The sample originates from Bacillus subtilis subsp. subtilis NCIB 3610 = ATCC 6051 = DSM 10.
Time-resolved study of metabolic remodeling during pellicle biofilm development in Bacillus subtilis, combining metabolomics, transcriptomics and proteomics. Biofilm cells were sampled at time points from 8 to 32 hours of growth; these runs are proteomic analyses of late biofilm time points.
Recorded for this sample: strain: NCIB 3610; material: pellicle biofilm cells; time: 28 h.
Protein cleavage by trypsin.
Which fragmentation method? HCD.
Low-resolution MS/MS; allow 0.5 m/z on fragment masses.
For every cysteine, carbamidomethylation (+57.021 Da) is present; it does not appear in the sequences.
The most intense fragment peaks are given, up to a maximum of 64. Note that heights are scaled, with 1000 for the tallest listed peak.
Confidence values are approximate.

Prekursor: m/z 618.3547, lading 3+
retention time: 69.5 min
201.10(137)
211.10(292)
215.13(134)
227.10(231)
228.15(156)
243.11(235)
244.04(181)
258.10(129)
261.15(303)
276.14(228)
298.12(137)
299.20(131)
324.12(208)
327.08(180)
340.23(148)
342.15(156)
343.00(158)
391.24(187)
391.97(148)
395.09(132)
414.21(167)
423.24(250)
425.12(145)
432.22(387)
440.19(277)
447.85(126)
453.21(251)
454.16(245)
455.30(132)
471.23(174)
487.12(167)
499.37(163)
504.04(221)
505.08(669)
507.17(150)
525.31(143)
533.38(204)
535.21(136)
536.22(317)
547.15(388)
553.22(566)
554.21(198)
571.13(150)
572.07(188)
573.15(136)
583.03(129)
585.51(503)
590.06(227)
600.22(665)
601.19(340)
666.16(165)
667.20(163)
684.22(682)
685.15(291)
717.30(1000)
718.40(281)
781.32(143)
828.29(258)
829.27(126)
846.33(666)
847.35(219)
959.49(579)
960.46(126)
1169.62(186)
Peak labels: b2-NH3 (211.10); y2-H2O (258.10); y2 (276.14); b3 (327.08); y4-H2O (414.21); y4 (432.22); b4 (440.19); b8++ (447.85); a5 (525.31); b5-H2O (535.21); y5 (547.15); b5 (553.22); b5 isotope (554.21); y11++ (585.51); b6 (684.22); b6 isotope (685.15); y7 (717.30); y7 isotope (718.40); b7 (781.32); y8 (846.33); y8 isotope (847.35); y9 (959.49); y9 isotope (960.46); y11 (1169.62)
Putative peptide: QVVILMPLLEGLDGVEK
Estimated confidence: 99%
Modifications: none | Elemental formula: C84H145N19O25S | Calculated mass: 1852.0380 Da | Precursor mass error: +2.3 ppm | Share of listed intensity explained: 48% | Protein: Tyrosine--tRNA ligase 2 (tyrS2, P25151) | Position in protein: 226-242 | Measured neutral mass: 1852.042 Da | Order not fixed by the main ion series: Q1-V3, G11-L12, G14-V15, E16-K17